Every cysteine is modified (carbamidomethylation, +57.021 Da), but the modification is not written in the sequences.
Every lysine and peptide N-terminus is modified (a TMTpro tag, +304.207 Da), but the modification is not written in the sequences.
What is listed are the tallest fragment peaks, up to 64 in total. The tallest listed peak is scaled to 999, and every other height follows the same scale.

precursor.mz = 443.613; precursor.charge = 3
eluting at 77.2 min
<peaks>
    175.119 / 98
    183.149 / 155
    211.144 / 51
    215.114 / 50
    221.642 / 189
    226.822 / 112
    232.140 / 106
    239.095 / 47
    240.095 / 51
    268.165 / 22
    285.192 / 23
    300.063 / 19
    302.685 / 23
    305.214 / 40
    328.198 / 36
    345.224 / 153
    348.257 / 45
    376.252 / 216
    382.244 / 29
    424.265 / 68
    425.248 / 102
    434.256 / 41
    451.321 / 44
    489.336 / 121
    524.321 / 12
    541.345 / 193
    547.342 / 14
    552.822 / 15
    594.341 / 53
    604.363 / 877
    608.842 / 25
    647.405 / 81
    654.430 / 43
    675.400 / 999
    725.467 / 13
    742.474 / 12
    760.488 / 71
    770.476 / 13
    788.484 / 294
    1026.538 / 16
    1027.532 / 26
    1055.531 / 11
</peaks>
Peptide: AIDALVPIGR
Confidence: very strong
Competing matches: -
Mods: only the fixed ones
Monoisotopic mass: 1327.8148 Da
Backbone bonds with an ion: 9 of 9
From protein: ATP synthase subunit alpha (atpA, Q6MGM5)
Observed mass: 1327.817 Da
Order not shown by the fragments: none
Peaks accounted for:
ion	m/z
y1	175.119
internal-PI-CO	183.149
internal-PI	211.144
y2-NH3	215.114
y4^2+	221.642
y2	232.140
internal-PIG	268.165
tag ion	305.214
y3-NH3	328.198
y3	345.224
a1	348.257
b1	376.252
y4-H2O	424.265
y4-NH3	425.248
b2	489.336
y5-NH3	524.321
y5	541.345
b3	604.363
a4	647.405
y6	654.430
b4	675.400
y7	725.467
a5	760.488
b5-H2O	770.476
b5	788.484

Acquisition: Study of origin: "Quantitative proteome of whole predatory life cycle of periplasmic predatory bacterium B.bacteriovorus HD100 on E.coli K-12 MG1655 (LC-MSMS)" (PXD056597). The sample was sourced from Bdellovibrio bacteriovorus HD100. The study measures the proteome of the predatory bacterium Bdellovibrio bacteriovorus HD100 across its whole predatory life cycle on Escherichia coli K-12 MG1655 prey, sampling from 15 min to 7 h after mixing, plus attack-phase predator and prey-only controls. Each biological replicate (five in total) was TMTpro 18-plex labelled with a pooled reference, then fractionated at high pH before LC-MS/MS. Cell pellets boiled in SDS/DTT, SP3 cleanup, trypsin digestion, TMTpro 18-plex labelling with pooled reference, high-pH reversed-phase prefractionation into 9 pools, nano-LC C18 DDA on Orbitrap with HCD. Sample details: strain: HD100 and K-12 MG1655; material: cell pellet; genotype: wild type; medium: Ca/HEPES buffer. The digesting enzyme was trypsin. Measured on Orbitrap Fusion Lumos.